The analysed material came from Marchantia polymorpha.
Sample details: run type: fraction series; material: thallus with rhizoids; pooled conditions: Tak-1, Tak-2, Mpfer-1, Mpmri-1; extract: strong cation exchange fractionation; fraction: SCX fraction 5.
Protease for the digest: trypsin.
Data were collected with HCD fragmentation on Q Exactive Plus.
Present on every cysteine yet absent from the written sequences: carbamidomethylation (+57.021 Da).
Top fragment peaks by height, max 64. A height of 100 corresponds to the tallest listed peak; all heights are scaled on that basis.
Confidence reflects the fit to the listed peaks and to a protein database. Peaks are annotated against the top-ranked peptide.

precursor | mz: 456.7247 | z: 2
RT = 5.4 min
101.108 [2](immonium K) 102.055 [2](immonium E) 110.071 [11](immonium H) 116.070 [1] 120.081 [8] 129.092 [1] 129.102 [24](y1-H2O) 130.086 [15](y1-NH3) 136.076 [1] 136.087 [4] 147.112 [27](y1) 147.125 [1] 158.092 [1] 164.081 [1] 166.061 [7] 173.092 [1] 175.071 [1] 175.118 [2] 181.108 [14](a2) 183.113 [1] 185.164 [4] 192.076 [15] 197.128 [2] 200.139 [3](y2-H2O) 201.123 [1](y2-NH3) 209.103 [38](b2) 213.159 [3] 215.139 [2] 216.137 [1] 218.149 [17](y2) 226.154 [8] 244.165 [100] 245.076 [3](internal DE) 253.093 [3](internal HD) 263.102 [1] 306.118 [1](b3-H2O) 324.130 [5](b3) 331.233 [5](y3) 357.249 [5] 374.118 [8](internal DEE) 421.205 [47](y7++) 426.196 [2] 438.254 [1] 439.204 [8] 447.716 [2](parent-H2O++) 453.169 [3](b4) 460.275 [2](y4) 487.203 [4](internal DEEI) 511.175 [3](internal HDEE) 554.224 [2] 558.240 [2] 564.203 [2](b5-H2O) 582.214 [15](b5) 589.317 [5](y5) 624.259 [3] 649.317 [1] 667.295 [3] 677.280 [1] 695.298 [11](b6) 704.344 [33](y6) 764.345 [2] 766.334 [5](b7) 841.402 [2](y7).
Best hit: AHDEEIAK
Chance of being right: 0.99
Chemical formula: C38H61N11O15; Precursor mass error: -0.0 ppm; Intensity explained: 61%; Observed mass: 911.435 Da; Order not fixed by the main ion series: none